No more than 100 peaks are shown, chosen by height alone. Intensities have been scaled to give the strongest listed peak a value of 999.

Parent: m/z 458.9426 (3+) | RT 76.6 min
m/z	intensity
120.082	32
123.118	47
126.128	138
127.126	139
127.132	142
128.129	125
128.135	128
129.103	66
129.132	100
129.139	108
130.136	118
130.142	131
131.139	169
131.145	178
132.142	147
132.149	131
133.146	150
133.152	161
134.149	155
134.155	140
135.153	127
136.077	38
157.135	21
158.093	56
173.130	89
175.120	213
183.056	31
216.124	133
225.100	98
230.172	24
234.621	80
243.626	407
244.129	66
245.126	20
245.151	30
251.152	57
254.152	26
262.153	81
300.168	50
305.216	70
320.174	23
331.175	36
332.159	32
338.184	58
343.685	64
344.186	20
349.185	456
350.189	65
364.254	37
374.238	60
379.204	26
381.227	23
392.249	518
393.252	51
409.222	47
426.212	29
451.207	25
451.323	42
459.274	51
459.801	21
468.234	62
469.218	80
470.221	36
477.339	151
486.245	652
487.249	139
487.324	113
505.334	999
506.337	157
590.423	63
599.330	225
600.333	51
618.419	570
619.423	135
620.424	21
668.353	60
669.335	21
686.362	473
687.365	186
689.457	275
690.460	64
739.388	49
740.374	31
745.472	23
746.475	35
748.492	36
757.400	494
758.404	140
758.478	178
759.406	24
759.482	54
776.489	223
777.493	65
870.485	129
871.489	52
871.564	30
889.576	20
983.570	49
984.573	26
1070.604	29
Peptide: [+304.2071]-SLLASLHSSR, very high, 99%
Modifications: a TMTpro tag on the N-terminus | Molecular formula: C53[13C]7H104N16[15N]2O18 | Error: +7.9 ppm | Intensity explained: 93% | Cleavages seen: 9 of 9 | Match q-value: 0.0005 | Protein: E3 ubiquitin-protein ligase UBR4 (Ubr4, A2AN08) | Position in protein: 2525-2534 | Protein's organism: Mus musculus | Order taken from the database: none
What each peak is:
  126.128 reporter ion
  127.126 reporter ion
  127.132 reporter ion
  128.129 reporter ion
  128.135 reporter ion
  129.132 reporter ion
  129.139 reporter ion
  130.136 reporter ion
  130.142 reporter ion
  131.139 reporter ion
  131.145 reporter ion
  132.142 reporter ion
  132.149 reporter ion
  133.146 reporter ion
  133.152 reporter ion
  134.149 reporter ion
  134.155 reporter ion
  135.153 reporter ion
  158.093 y1-NH3
  175.120 y1
  225.100 int(HS)
  234.621 y4-H2O++
  243.626 y4++
  244.129 y4++ iso1
  245.126 y2-NH3
  251.152 int(LH)
  262.153 y2
  300.168 y5++
  305.216 cleaved tag
  320.174 int(SLH-H2O)
  331.175 y3-H2O
  332.159 y3-NH3
  338.184 int(SLH)
  343.685 y6++
  344.186 y6++ iso1
  349.185 y3
  350.189 y3 iso1
  364.254 a1
  379.204 y7++
  392.249 b1
  393.252 b1 iso1
  409.222 int(ASLH)
  468.234 y4-H2O
  469.218 y4-NH3
  470.221 y4-NH3 iso1
  477.339 a2
  486.245 y4
  487.249 y4 iso1
  487.324 b2-H2O
  505.334 b2
  506.337 b2 iso1
  590.423 a3
  599.330 y5
  600.333 y5 iso1
  618.419 b3
  619.423 b3 iso1
  620.424 b3 iso2
  668.353 y6-H2O
  669.335 y6-NH3
  686.362 y6
  687.365 y6 iso1
  689.457 b4
  690.460 b4 iso1
  739.388 y7-H2O
  740.374 y7-NH3
  748.492 a5
  757.400 y7
  758.404 y7 iso1
  758.478 b5-H2O
  759.406 y7 iso2
  759.482 b5-H2O iso1
  776.489 b5
  777.493 b5 iso1
  870.485 y8
  871.489 y8 iso1
  871.564 b6-H2O
  889.576 b6
  983.570 y9
  984.573 y9 iso1

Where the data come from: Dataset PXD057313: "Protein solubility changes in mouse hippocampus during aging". Sample: Mus musculus. Recorded for this sample: run type: fraction series; material: hippocampus; fraction: 20. The protein sample was treated with trypsin for digestion. Fragmentation: HCD; instrument: Orbitrap Exploris 480.